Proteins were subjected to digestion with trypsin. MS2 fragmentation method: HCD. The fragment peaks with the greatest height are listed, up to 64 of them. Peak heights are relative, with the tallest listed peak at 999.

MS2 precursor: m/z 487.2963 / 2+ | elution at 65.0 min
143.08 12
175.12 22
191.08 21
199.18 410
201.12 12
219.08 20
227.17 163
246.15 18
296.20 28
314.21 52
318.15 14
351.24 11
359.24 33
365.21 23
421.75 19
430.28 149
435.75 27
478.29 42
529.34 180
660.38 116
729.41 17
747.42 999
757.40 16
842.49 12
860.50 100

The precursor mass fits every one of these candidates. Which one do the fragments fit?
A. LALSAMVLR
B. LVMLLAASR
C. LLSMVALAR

Candidate C. Ion types: b and y; matched: 2 for A, 2 for B and 10 for C.

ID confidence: 99%
Interpreted peaks: 175.12 -> y1 | 191.08 -> int SM-CO | 199.18 -> a2 | 201.12 -> int LS | 219.08 -> int SM | 227.17 -> b2 | 246.15 -> y2 | 296.20 -> b3-H2O | 314.21 -> b3 | 318.15 -> int SMV | 359.24 -> y3 | 365.21 -> y7-H2O^2 | 421.75 -> y8-H2O^2 | 430.28 -> y4 | 478.29 -> precursor-H2O^2 | 529.34 -> y5 | 660.38 -> y6 | 729.41 -> y7-H2O | 747.42 -> y7 | 842.49 -> y8-H2O | 860.50 -> y8